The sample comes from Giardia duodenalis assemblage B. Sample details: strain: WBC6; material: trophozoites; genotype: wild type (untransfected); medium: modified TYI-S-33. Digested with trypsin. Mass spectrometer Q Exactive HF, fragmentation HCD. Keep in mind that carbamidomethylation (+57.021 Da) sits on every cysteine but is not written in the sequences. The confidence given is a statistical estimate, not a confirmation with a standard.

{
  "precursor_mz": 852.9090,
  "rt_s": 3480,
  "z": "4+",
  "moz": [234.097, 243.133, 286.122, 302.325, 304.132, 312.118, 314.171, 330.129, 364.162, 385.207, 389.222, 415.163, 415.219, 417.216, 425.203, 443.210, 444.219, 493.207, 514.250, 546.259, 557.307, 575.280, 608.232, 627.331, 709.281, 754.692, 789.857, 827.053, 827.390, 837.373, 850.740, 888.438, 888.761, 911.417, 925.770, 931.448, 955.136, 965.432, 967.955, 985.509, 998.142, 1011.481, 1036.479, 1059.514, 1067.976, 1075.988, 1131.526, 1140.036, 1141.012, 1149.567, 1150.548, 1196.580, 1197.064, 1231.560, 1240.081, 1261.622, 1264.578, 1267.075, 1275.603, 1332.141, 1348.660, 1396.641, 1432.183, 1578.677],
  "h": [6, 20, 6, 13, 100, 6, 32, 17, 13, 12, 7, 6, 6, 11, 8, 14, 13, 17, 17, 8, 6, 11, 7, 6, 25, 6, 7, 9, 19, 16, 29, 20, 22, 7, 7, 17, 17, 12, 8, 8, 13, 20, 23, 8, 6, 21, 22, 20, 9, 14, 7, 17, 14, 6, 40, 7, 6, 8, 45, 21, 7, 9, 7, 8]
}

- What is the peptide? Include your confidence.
    TMALEAEIASLQESLDKANEDLAQKTDECGK - confident, 99%

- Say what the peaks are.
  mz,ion
243.133,int LE
286.122,b3-H2O
304.132,b3
312.118,int EAE-H2O
314.171,int ALE
330.129,int EAE
364.162,y3
385.207,int ALEA
389.222,a4
417.216,b4
443.210,int LEAE
493.207,y4
546.259,b5
575.280,y10 2+
608.232,y5
709.281,y6
789.857,y14 2+
827.053,y22 3+
827.390,y22 3+ isotope
837.373,y7
850.740,y23 3+
888.438,y24 3+
911.417,y16 2+
931.448,y25 3+
955.136,y26 3+
965.432,y8
967.955,y17 2+
998.142,y27 3+
1011.481,y18 2+
1036.479,y9
1059.514,y29 3+
1075.988,y19 2+
1131.526,y10-H2O
1140.036,y20 2+
1149.567,y10
1196.580,y21 2+
1231.560,y22-NH3 2+
1240.081,y22 2+
1264.578,y11
1267.075,y23-NH3 2+
1275.603,y23 2+
1332.141,y24 2+
1396.641,y25 2+
1432.183,y26 2+
1578.677,y14

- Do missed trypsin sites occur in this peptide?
  The count is 2, after K17 and K25.